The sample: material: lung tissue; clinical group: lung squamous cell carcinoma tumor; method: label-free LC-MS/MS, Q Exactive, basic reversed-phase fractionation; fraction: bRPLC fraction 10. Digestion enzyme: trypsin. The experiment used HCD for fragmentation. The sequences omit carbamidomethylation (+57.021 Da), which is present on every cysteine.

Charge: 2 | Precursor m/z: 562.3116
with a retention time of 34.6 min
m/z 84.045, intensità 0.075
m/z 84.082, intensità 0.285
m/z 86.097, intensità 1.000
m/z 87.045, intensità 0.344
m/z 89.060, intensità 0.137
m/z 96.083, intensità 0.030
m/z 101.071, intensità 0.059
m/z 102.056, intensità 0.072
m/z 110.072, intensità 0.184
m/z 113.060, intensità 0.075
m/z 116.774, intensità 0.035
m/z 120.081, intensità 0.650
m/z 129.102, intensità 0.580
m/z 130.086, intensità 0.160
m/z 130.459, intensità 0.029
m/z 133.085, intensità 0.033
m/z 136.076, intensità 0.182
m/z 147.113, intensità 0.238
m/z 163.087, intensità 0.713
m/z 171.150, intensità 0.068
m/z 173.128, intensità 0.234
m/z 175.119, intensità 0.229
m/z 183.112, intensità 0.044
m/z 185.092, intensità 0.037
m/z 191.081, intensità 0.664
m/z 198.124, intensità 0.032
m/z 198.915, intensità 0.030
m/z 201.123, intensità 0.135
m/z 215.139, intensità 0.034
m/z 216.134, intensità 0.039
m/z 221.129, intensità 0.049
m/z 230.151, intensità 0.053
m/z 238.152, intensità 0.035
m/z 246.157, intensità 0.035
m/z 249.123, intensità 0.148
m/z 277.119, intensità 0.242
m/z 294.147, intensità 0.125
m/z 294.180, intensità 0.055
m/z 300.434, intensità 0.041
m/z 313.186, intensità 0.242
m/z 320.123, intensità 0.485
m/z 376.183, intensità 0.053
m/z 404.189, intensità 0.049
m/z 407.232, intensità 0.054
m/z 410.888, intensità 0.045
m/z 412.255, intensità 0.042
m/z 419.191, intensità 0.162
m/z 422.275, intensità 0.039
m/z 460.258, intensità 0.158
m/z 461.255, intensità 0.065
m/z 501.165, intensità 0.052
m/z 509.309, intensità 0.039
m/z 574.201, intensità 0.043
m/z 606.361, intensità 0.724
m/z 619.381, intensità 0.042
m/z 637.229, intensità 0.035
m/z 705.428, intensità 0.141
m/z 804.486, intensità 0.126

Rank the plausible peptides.
[+43.0058]-FEVVPSKFK (99%)

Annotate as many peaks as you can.
Imm-E-18 84.045, Imm-K-17 84.082, Imm-E 102.056, Imm-F 120.081, y1-18 129.102, y1-17 130.086, y1 147.113, a1 163.087, internal PS 185.092, b1 191.081, internal SK-18 198.124, internal SK 216.134, y2 294.180, internal PSK 313.186, b2 320.123, internal VPSK 412.255, b3 419.191, y3 422.275, internal PSKF 460.258, y4 509.309, y5 606.361, y6 705.428

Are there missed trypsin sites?
No cut occurred after K7, so the count is 1.